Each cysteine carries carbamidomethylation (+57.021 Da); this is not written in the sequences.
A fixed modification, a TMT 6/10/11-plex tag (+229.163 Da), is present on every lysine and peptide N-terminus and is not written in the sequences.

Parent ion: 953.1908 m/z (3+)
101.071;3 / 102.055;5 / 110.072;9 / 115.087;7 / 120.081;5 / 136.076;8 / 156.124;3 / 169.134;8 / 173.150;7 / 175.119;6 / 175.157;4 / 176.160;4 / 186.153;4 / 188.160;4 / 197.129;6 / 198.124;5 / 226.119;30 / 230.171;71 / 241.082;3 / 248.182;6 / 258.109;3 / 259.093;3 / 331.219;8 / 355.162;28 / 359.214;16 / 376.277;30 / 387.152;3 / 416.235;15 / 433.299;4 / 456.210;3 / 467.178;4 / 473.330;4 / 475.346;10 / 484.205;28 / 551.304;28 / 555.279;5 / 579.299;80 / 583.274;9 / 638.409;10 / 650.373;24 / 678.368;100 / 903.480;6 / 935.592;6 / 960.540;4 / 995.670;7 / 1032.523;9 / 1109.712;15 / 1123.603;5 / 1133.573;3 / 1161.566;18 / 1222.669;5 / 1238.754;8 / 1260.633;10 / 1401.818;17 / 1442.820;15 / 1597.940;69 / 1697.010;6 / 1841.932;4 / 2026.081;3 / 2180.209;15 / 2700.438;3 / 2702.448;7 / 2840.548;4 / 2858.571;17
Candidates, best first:
* EGYVPQEEVPVYENKYVK: confident, 99%
Modifications: only the fixed ones
Molecular formula: C124[13C]12H208N25[15N]3O38
Calculated monoisotopic mass: 2856.5518 Da
Error: -0.4 ppm
Explained intensity: 83%
Bond coverage: 15 of 17
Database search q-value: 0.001
Residues whose order the peaks leave open: P5-Q6, P10-V11
Fragment annotation: b4 678.37; b3 579.30; cleaved tag 230.17; y9 1597.94; int PQ 226.12; y1 376.28; a3 551.30; int PQEE 484.21; int PQE 355.16; a4 650.37; b8 1161.57; y7 1401.82; b1 359.21; y14 2180.21; b2 416.24; y5 1109.71; b9 1260.63; y3 638.41; y2 475.35; int PQEEV 583.27; b7 1032.52; imm(Y) 136.08; a1 331.22; y6 1238.75; int VP-CO 169.13; y4 995.67; y10 1697.01; b6 903.48; int VP 197.13; imm(E) 102.06; int PQ-CO 198.12; int PVYENK 960.54; int QEE 387.15; imm(Q) 101.07; a8 1133.57; int EE 259.09; int QE 258.11; int EE-H2O 241.08

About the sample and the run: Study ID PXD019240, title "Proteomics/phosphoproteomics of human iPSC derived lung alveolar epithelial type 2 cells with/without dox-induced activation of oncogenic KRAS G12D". The sample comes from Homo sapiens. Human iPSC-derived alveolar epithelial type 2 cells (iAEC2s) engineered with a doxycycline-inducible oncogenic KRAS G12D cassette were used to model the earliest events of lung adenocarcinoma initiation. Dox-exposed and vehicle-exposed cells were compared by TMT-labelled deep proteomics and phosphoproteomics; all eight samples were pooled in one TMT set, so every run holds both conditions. Recorded for this sample: strain: iPSC line with NKX2-1 GFP and SFTPC tdTomato reporters; material: iPSC-derived alveolar epithelial type 2 cells; genotype: doxycycline-inducible KRAS G12D in AAVS1; extract: whole proteome; tmt mix: doxycycline vs vehicle. enzyme=trypsin. The instrument used was Q Exactive HF-X. Where isotope peaks gave a fragment's charge, it was converted to its singly charged m/z.